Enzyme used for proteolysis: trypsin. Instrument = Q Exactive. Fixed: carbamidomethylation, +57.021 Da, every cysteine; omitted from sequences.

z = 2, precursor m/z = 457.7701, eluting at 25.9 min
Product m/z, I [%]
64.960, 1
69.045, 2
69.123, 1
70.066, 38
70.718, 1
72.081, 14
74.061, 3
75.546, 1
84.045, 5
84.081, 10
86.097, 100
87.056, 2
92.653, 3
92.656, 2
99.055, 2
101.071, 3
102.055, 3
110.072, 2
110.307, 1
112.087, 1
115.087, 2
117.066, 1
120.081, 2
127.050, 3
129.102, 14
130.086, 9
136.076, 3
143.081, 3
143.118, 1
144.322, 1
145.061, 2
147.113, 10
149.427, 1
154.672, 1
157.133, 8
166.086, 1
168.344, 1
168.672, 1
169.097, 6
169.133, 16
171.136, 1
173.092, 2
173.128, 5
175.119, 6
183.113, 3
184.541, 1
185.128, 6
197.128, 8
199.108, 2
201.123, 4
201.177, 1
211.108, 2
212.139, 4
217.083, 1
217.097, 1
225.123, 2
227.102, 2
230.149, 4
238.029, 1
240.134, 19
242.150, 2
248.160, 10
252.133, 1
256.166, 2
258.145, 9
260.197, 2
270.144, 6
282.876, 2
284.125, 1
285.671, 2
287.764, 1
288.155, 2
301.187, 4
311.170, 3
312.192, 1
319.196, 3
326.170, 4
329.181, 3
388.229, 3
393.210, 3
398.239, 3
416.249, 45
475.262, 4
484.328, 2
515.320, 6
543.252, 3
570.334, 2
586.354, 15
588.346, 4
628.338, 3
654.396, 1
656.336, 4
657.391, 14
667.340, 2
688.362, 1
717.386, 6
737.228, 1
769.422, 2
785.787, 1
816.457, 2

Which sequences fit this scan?
1. GSLAAVPATK: confident

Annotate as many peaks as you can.
imm(L/I) at 86.097, y4 at 416.249, imm(P) at 70.066, b3-18 at 240.134, internal VP-28 at 169.133, y6 at 586.354, y7 at 657.391, y1-18 at 129.102, imm(V) at 72.081, imm(K-17) at 84.081, y1 at 147.113, y2 at 248.160, y1-17 at 130.086, b3 at 258.145, internal VP at 197.128, internal LA-28 at 157.133, internal PA at 169.097, internal LA at 185.128, y5 at 515.320, internal PAT at 270.144, internal SL-28 at 173.128, internal SL at 201.123, y3-18 at 301.187, a3 at 230.149, b4 at 329.181, b2-18 at 127.050, internal SL-18 at 183.113, y4-18 at 398.239, y3 at 319.196, internal AA at 143.081, imm(T) at 74.061, b4-18 at 311.170, internal LAA at 256.166, b2 at 145.061, internal AT at 173.092, internal AAV at 242.150, internal AA-28 at 115.087, a2 at 117.066, internal PAT-18 at 252.133